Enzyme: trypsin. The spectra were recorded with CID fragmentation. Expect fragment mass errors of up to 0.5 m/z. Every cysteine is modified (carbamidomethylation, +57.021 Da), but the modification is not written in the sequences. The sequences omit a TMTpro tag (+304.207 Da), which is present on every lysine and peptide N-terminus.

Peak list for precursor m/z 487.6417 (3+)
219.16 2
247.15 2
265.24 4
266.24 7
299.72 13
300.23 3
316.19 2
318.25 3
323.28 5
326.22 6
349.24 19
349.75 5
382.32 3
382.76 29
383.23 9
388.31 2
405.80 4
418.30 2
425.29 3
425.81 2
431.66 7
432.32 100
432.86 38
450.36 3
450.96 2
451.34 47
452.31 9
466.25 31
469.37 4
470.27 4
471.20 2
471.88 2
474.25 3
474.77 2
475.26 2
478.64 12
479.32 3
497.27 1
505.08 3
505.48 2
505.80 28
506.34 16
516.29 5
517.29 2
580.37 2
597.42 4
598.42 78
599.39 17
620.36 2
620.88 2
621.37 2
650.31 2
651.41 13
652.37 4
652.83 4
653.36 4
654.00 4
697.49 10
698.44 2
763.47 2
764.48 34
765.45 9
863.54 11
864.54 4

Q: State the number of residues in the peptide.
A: Peptide length = 7 residues.

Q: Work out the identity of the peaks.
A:
y2^2: 299.72
y3^2: 349.24
b4^2: 382.76
y4^2: 405.80
b5^2: 432.32
y1: 451.34
y1+i: 452.31
b6^2: 505.80
y2: 598.42
y2+i: 599.39
b3: 651.41
b3+i: 652.37
y3: 697.49
y3+i: 698.44
b4: 764.48
b4+i: 765.45
b5: 863.54

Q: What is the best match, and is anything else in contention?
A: QFAIVFK (prob. 0.99)